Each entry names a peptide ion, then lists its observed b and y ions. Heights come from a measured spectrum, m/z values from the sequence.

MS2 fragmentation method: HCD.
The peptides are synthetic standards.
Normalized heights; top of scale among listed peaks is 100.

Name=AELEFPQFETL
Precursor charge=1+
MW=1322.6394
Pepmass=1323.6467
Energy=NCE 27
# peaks
201.087, 3 = b2+
233.150, 2 = y2+
314.171, 4 = b3+
443.214, 9 = b4+
509.261, 4 = y4+
590.282, 10 = b5+
637.319, 1 = y5+
687.335, 3 = b6+
734.372, 100 = y6+
815.393, 9 = b7+
881.440, 20 = y7+
962.462, 10 = b8+
1091.504, 7 = b9+
1192.552, 3 = b10+

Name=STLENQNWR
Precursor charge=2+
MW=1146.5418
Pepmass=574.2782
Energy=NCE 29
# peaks
175.119, 16 = y1+
189.087, 24 = b2+
302.171, 2 = b3+
361.198, 14 = y2+
431.214, 4 = b4+
475.241, 24 = y3+
480.238, 8 = y7++
603.300, 19 = y4+
717.343, 83 = y5+
846.385, 100 = y6+
959.469, 58 = y7+

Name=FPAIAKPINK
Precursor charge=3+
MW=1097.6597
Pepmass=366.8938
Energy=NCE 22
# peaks
147.113, 3 = y1+
236.150, 13 = y4++
245.128, 5 = b2+
261.156, 4 = y2+
316.166, 3 = b3+
335.716, 3 = y6++
374.240, 2 = y3+
392.258, 8 = y7++
427.777, 34 = y8++
429.250, 2 = b4+
471.293, 20 = y4+
476.303, 100 = y9++
500.287, 3 = b5+
599.388, 3 = y5+
670.425, 10 = y6+
783.509, 5 = y7+
854.546, 2 = y8+

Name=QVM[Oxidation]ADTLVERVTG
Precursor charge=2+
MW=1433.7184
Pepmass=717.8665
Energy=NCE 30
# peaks
177.087, 20 = y2+
228.134, 51 = b2+
375.170, 18 = b3+
432.257, 32 = y4+
446.207, 5 = b4+
561.299, 68 = y5+
604.303, 8 = y11++
660.367, 85 = y6+
773.452, 63 = y7+
874.499, 100 = y8+
989.526, 88 = y9+
1060.563, 89 = y10+
1159.578, 6 = b10+
1207.599, 72 = y11+

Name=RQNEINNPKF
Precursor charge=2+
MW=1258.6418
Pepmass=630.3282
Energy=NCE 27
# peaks
391.234, 29 = y3+
435.215, 14 = b7++
528.253, 7 = b4+
641.337, 14 = b5+
755.379, 21 = b6+
869.422, 100 = b7+

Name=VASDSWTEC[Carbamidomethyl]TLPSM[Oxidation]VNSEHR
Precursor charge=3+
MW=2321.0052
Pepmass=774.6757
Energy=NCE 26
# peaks
171.113, 47 = b2+
175.119, 7 = y1+
258.145, 11 = b3+
312.178, 9 = y2+
373.172, 12 = b4+
441.220, 2 = y3+
444.703, 1 = y7++
460.204, 7 = b5+
488.219, 3 = y8++
528.253, 6 = y4+
536.746, 83 = y9++
593.288, 13 = y10++
642.295, 13 = y5+
643.812, 5 = y11++
646.283, 7 = b6+
723.827, 20 = y12++
741.364, 10 = y6+
747.331, 2 = b7+
788.348, 23 = y13++
838.872, 65 = y14++
876.373, 3 = b8+
888.399, 5 = y7+
931.912, 39 = y15++
975.431, 43 = y8+
1032.941, 20 = y17++
1036.404, 3 = b9+
1072.484, 96 = y9+
1076.457, 100 = y18++
1111.976, 32 = y19++
1137.452, 5 = b10+
1185.568, 5 = y10+
1250.536, 2 = b11+
1286.616, 2 = y11+

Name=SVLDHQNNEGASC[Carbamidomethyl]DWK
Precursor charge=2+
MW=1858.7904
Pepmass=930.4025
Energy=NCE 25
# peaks
147.113, 12 = y1+
187.108, 9 = b2+
333.192, 100 = y2+
448.219, 14 = y3+
552.278, 24 = b5+
608.250, 11 = y4+
654.767, 4 = y11++
680.336, 28 = b6+
695.282, 30 = y5+
723.297, 59 = y12++
764.310, 5 = b14++
766.319, 8 = y6+
780.810, 33 = y13++
794.379, 11 = b7+
823.340, 29 = y7+
837.352, 50 = y14++
857.350, 7 = b15++
886.886, 4 = y15++
908.422, 17 = b8+
952.383, 7 = y8+
1037.465, 16 = b9+
1066.426, 10 = y9+
1094.486, 5 = b10+
1165.523, 21 = b11+
1180.469, 34 = y10+
1252.555, 8 = b12+
1308.527, 24 = y11+
1412.586, 8 = b13+
1445.586, 5 = y12+
1527.613, 74 = b14+
1560.613, 8 = y13+
1713.692, 10 = b15+

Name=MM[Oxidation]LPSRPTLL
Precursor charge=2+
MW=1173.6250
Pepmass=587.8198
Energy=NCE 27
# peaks
132.102, 3 = y1+
245.186, 3 = y2+
279.083, 40 = b2+
392.167, 33 = b3+
392.240, 3 = y7++
443.286, 2 = y4+
448.782, 2 = y8++
465.730, 5 = b8++
522.272, 6 = b9++
599.388, 1 = y5+
686.420, 3 = y6+
732.353, 3 = b6+
783.472, 100 = y7+
896.556, 35 = y8+
930.454, 7 = b8+
1043.538, 5 = b9+

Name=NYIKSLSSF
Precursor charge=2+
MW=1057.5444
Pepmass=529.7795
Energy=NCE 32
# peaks
166.086, 100 = y1+
253.118, 50 = y2+
278.114, 38 = b2+
340.150, 7 = y3+
391.198, 25 = b3+
453.234, 1 = y4+
540.266, 3 = y5+
606.325, 6 = b5+
668.361, 48 = y6+
719.409, 4 = b6+
781.445, 58 = y7+
806.441, 5 = b7+
893.473, 4 = b8+
944.509, 4 = y8+

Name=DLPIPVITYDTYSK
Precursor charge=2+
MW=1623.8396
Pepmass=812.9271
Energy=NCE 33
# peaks
147.113, 1 = y1+
229.118, 19 = b2+
234.145, 3 = y2+
326.171, 53 = b3+
397.208, 3 = y3+
439.255, 4 = b4+
498.256, 9 = y4+
593.803, 31 = y10++
613.283, 7 = y5+
776.346, 9 = y6+
877.394, 21 = y7+
990.478, 28 = y8+
1089.546, 7 = y9+
1186.599, 100 = y10+
1299.683, 3 = y11+
1396.736, 6 = y12+